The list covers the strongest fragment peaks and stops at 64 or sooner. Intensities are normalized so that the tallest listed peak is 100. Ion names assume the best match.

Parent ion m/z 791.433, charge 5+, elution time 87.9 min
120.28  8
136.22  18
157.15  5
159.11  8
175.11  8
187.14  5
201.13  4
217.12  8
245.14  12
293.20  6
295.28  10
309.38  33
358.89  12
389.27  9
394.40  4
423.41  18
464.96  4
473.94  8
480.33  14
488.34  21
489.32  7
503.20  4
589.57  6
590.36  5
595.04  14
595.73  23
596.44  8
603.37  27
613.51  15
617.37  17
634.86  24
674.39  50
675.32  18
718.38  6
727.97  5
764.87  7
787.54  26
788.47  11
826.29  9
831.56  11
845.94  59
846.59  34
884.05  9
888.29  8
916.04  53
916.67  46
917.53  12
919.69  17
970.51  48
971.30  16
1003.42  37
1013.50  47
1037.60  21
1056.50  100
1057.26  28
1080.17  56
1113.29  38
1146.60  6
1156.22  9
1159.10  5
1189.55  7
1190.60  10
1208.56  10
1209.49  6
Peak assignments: imm(Y) at 136.22, y1-18 at 157.15, y1 at 175.11, y4^2 at 245.14, b5^2 at 309.38, b6^2 at 358.89, y3 at 389.27, y7^2 at 394.40, b7^2 at 423.41, b8^2 at 473.94, b4 at 480.33, y4 at 488.34, y4 iso1 at 489.32, y5 at 603.37, b5 at 617.37, y6 at 674.39, y6 iso1 at 675.32, y7 at 787.54, y7 iso1 at 788.47, b22^3 at 845.94, b15^2 at 884.05, b24^3 at 916.04, y8 at 916.67, y8 iso1 at 917.53, b16^2 at 919.69, b25^3 at 970.51, y26^3 at 1003.42, b26^3 at 1013.50, b27^3 at 1056.50, y28^3 at 1080.17, y29^3 at 1113.29, b30^3 at 1156.22, y10-18 at 1190.60, y10 at 1208.56, y10 iso1 at 1209.49
Best match: RPLLHVETPPREVLEALANERNPLYEEIADVTIR (fairly confident)
Backbone bonds with an ion: 17 of 33
Order not shown by the fragments: R1-L4, P9-E15, L17-N22, P23-L24, T32-I33

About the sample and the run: Digestion protease: trypsin. Fragmentation by HCD; spectra measured on Orbitrap Fusion. MS2 resolution: low (0.5 m/z tolerance).